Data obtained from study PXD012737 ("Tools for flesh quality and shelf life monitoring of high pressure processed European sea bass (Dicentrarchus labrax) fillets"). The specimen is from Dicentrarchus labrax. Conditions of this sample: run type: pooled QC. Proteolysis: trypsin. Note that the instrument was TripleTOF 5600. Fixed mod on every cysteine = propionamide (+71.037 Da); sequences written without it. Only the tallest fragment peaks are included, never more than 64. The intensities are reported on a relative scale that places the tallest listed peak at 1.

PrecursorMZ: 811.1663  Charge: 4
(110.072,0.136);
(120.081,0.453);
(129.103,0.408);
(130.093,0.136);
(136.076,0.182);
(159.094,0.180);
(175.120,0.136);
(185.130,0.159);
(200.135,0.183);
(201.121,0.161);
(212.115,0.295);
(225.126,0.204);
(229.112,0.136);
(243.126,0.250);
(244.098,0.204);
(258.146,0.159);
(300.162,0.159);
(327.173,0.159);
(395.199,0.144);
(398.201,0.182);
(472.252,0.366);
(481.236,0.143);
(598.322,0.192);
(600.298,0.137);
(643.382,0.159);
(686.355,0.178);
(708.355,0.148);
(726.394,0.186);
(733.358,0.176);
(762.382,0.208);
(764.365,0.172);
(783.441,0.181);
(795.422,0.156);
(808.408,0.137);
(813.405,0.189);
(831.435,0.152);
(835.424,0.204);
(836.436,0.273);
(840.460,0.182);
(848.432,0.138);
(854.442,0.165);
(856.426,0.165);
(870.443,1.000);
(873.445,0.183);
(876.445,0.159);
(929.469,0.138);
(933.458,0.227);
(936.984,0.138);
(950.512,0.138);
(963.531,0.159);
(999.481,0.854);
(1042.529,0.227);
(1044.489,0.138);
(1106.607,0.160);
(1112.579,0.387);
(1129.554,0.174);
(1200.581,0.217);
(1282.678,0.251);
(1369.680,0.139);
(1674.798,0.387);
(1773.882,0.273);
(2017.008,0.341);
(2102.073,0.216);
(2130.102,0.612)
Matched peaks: 175.120: y1; 726.394: y5; 870.443: y7; 999.481: y8; 1112.579: y9; 1282.678: y11; 201.121: b2; 472.252: b4; 764.365: b14 2+; 1674.798: b15; 1773.882: b16; 936.984: b17 2+; 2017.008: b19; 2130.102: b20; 795.422: y6-H2O; 258.146: int SGL; 120.081: imm(F); 136.076: imm(Y)
Assignment: VTRDPIRPMGMGESFVVSGLIEGSQYLFR
Assignment confidence: high
Could also be: none
PTMs: none
Formula: C144H229N39O42S2
Error: -1.9 ppm
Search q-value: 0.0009
Protein match: Titin (A0A8P4FY84)
Observed mass: 3240.636 Da